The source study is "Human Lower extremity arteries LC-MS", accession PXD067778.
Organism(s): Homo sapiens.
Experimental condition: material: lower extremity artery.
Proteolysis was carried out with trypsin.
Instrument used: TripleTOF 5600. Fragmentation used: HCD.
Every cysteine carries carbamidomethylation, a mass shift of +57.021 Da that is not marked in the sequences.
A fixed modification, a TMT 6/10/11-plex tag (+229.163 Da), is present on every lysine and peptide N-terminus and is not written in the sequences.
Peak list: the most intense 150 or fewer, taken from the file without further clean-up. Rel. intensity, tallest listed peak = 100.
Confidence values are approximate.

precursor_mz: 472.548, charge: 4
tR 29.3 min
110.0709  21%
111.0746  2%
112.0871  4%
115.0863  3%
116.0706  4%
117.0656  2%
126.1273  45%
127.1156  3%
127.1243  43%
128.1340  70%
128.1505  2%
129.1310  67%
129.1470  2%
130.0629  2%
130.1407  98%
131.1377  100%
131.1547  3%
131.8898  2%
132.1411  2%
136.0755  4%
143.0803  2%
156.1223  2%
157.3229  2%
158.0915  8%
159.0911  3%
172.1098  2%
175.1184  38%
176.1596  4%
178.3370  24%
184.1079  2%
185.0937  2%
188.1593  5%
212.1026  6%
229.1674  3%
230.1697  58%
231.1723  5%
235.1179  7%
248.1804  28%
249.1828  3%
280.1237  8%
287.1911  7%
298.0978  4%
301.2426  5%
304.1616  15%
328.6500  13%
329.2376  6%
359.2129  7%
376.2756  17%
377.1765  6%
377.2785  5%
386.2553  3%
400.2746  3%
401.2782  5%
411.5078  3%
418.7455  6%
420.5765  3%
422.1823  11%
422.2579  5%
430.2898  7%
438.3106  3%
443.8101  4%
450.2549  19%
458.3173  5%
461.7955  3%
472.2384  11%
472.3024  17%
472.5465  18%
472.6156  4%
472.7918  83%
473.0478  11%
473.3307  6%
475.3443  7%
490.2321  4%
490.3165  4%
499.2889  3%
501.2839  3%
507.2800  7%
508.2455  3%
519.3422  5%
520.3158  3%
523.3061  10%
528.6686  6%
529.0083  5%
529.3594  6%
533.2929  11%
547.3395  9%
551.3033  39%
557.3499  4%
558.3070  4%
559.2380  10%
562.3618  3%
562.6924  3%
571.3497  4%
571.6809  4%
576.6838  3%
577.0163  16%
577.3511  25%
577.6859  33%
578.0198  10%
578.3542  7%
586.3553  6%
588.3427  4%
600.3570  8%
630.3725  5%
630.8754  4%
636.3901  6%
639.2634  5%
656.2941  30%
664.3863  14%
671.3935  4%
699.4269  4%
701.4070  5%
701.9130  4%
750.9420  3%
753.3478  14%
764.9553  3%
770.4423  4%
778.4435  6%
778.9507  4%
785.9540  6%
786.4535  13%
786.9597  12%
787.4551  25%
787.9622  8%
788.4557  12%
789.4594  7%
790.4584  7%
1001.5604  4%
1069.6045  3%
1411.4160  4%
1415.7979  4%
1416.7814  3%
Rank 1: VTVKGPKGEER
Posterior probability: 0.90
Modified residues: only the fixed ones
Share of listed intensity explained: 42%
Bond coverage: 7 of 10
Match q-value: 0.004
Observed mass: 1886.163 Da
Order not shown by the fragments: G5-K7, G8-E9
Peak identities: y1 (175.1184) | y2 (304.1616) | y4 (490.2321) | y7 (1001.5604) | y7(2+) (501.2839) | y10(3+) (520.3158) | b1 (329.2376) | b2 (430.2898) | b3 (529.3594) | b4(2+) (443.8101) | b9(3+) (528.6686) | y1-NH3 (158.0915) | y8-NH3(2+) (671.3935) | a1 (301.2426) | parent(4+) (472.5465) | immonium R-NH3 (112.0871) | cleaved tag (230.1697) | reporter (126.1273) | reporter (127.1243) | reporter (128.1340) | reporter (129.1310) | reporter (130.1407) | reporter (131.1377) | reporter isotope (132.1411) | cleaved tag isotope (231.1723)
Likely also present: GYTLPPHCSR (3+, m/z 472.92): y3 (422.1823) | b2 (450.2549) | b3 (551.3033) | y4 (559.2380) | y5 (656.2941) | b4 (664.3863) | y6 (753.3478)